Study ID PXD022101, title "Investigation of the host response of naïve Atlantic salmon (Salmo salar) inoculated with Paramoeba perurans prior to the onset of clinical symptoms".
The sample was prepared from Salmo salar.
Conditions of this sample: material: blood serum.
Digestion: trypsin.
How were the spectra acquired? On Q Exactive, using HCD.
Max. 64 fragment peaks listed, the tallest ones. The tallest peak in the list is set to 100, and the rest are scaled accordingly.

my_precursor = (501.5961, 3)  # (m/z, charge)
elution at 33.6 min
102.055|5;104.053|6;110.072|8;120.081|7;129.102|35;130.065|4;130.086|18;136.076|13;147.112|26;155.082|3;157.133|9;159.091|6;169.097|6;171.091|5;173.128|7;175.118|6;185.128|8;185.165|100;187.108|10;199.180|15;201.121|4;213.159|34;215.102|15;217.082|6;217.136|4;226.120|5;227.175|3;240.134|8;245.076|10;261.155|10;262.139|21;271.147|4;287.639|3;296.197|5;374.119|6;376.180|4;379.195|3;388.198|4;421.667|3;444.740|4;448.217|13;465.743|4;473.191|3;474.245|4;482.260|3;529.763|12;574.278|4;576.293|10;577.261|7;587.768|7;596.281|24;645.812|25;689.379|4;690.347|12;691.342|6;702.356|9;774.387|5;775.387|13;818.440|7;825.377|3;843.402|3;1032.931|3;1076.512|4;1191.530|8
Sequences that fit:
  VLVDEEKLEWDK | very high, 99%
Mods: none
Molecular formula: C68H107N15O23
Calculated monoisotopic mass: 1501.7664 Da
Intensity explained: 64%
Source protein: Alpha-1,4 glucan phosphorylase (pygma, B5DG55)
Residues: 353-364
Taxon: Salmo salar
Annotated peaks: y1 147.11, y2 262.14, y3 448.22, y4 577.26, y5 690.35, y6 818.44, y7 2+ 474.25, y9 2+ 596.28, y10 2+ 645.81, y11 2+ 702.36, b2 213.16, y1-H2O 129.10, y1-NH3 130.09, y8-H2O 2+ 529.76, y9-NH3 2+ 587.77, a2 185.17, internal-VD-CO 187.11, internal-VD 215.10, internal-DE-CO 217.08, internal-DE 245.08, internal-DEE 374.12, E immonium 102.06, W immonium 159.09